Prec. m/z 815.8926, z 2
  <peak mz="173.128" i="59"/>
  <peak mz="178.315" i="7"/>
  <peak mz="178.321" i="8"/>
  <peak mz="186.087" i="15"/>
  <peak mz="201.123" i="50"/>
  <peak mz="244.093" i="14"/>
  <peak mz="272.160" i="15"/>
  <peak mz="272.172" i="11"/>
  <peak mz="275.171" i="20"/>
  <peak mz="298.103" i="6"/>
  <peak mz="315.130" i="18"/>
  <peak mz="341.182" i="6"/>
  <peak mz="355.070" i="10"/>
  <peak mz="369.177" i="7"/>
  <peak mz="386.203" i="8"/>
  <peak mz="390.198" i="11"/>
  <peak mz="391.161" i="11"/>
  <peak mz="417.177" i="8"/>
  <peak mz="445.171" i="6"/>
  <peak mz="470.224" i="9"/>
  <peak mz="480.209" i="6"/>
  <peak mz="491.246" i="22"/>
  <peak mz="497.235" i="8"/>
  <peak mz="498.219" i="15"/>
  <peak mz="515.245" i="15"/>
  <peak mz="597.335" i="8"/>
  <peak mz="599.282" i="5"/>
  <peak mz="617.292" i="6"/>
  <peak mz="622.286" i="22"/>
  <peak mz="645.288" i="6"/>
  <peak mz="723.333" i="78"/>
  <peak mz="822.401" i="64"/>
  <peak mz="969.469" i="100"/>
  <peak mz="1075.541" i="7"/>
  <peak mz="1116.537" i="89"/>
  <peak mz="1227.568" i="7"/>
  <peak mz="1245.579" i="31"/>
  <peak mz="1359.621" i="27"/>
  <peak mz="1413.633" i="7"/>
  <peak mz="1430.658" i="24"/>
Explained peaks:
173.13 a2
186.09 int AN
201.12 b2
244.09 int NE
272.16 b3
275.17 y3
315.13 int ANE
369.18 b4-NH3
386.20 b4
390.20 y4
391.16 int NEF
491.25 y5
497.24 b5-H2O
498.22 b5-NH3
515.25 b5
622.29 y6
645.29 b6-NH3
723.33 y7
822.40 y8
969.47 y9
1116.54 y10
1227.57 y11-H2O
1245.58 y11
1359.62 y12
1413.63 b13
1430.66 y13
Top candidate: SLANEFFVTMTDGAK
Confidence in the match: 99%
Alternatives: none in contention
Calculated mass: 1629.7709 Da | Explained intensity: 88% | Cleavages seen: 12 of 14 | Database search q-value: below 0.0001 | Precursor neutral mass: 1629.771 Da | Stretches of unproven order: S1-L2, A14-K15

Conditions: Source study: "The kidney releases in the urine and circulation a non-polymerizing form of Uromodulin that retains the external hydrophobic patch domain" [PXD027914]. The peptides come from proteins digested with trypsin. The fragments were produced by HCD.